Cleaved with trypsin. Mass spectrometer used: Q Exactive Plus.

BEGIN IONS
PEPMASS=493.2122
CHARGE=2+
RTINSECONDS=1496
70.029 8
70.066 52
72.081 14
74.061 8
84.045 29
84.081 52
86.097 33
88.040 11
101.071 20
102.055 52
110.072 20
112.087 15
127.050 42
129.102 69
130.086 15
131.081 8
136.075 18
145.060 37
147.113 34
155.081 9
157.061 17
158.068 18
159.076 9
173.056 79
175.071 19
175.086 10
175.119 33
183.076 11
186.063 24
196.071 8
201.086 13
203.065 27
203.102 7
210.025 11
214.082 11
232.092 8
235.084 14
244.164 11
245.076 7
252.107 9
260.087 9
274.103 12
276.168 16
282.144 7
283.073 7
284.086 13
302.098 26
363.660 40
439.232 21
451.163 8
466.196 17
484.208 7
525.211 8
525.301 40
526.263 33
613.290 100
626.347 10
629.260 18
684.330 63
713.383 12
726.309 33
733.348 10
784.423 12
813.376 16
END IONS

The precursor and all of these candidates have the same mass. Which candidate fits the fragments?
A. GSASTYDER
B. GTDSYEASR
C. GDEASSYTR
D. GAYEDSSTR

C fits best. Matched b and y ions: 2 for A, 3 for B, 9 for C and 2 for D.

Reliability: fairly confident, 90%
Interpreted peaks: y(1) (175.119), y(2) (276.168), y(3) (439.232), y(4) (526.263), y(5) (613.290), y(6) (684.330), y(7) (813.376), b(2) (173.056), b(3) (302.098), b(3)-H2O (284.086), a(2) (145.060), a(3) (274.103), parent-H2O²⁺ (484.208), Imm-T (74.061), Imm-E-H2O (84.045), Imm-D (88.040), Imm-E (102.055), Imm-R-NH3 (112.087), Imm-Y (136.075)
Another precursor seems to contribute: SDASTPPSPK/2 at m/z 493.74, with y(1) (147.113), b(2) (203.065), y(2) (244.164), y(5) (525.301), y(6) (626.347), y(7) (713.383), y(8) (784.423)